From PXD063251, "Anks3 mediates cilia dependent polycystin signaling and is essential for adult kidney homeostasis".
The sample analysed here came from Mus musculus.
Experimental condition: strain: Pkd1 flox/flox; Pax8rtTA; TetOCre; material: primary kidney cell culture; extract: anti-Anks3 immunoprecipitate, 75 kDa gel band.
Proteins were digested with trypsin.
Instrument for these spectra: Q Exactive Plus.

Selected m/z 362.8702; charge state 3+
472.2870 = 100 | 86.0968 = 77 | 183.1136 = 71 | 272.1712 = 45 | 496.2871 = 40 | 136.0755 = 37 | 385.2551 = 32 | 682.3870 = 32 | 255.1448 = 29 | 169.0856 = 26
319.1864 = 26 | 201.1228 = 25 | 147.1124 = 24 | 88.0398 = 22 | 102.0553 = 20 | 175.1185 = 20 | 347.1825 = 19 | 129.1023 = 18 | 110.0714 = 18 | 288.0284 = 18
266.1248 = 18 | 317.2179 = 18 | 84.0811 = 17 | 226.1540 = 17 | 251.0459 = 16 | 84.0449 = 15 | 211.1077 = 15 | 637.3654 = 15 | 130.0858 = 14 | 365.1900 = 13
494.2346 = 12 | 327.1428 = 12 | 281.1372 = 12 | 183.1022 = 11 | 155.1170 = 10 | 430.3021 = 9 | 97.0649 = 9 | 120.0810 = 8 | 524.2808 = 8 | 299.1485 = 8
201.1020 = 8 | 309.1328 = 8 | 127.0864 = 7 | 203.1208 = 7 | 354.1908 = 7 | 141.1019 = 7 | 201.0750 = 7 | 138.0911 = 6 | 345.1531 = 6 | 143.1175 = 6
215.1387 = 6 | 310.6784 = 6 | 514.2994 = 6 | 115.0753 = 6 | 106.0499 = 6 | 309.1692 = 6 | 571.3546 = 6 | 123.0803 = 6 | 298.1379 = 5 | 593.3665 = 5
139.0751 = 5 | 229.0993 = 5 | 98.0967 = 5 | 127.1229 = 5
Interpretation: HQVEYLGLK
ID confidence: 0.99
Mods: none; Explained intensity: 31%; Backbone bonds with an ion: 6 of 8; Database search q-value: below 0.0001; Organism: Mus musculus; Observed mass: 1085.589 Da; Residues the ladder does not order: H1-Q2, G7-L8
Fragment assignments: Imm-L/I at 86.0968, Imm-Y at 136.0755, y1+ at 147.1124, Imm-E at 102.0553, b3-H2O+ at 347.1825, y1-H2O+ at 129.1023, Imm-H at 110.0714, b2+ at 266.1248, y3+ at 317.2179, Imm-K-NH3 at 84.0811, Imm-E-H2O at 84.0449, y1-NH3+ at 130.0858, b3+ at 365.1900, b4+ at 494.2346, b3++ at 183.1022, y4+ at 430.3021, y5+ at 593.3665